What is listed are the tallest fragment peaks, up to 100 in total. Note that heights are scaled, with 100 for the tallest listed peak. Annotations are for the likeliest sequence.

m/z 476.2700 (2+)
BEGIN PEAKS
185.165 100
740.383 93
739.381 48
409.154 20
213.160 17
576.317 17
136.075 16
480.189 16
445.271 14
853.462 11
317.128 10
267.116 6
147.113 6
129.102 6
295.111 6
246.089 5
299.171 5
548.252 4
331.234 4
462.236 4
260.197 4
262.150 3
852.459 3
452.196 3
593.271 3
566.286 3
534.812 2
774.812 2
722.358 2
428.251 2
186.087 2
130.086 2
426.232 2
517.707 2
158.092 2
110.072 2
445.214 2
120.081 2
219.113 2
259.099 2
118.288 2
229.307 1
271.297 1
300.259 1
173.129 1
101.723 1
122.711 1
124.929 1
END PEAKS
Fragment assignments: y1 +K 147.113; y2 +L 260.197; y3 +A 331.234; y5 +MN 576.317; y6 +Y 739.381; y7 +I 852.459; b2 +VI 213.160; y1-H2O 129.102; y1-NH3 130.086; y4-NH3 428.251; y6-NH3 722.358; a2 185.165; internal NA-CO 158.092; internal NA 186.087; internal MN 246.089; internal YM-CO 267.116; internal YM 295.111; internal NAL 299.171; internal MNA 317.128; internal YMN 409.154; internal YMNA 480.189; imm. Y 136.075
Putative IDs: {"VIYMNALK": "near certain"}
Modifications: none; Monoisotopic mass: 950.5259 Da; Explained intensity: 65%; Bond coverage: 6 of 7; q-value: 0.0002; Protein match: MIP05510p (CG12973, Q9VP43); Location: 705-712; Residues the ladder does not order: M4-N5

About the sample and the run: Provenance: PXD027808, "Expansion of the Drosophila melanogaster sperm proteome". The sample was obtained from Drosophila melanogaster. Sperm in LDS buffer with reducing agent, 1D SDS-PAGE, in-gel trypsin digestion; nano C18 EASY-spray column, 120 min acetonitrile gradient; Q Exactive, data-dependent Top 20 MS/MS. Sample conditions: strain: w1118; material: sperm from seminal vesicles; time: 7 days old; medium: cornmeal medium. The protease used was trypsin. The spectra were recorded on Q Exactive.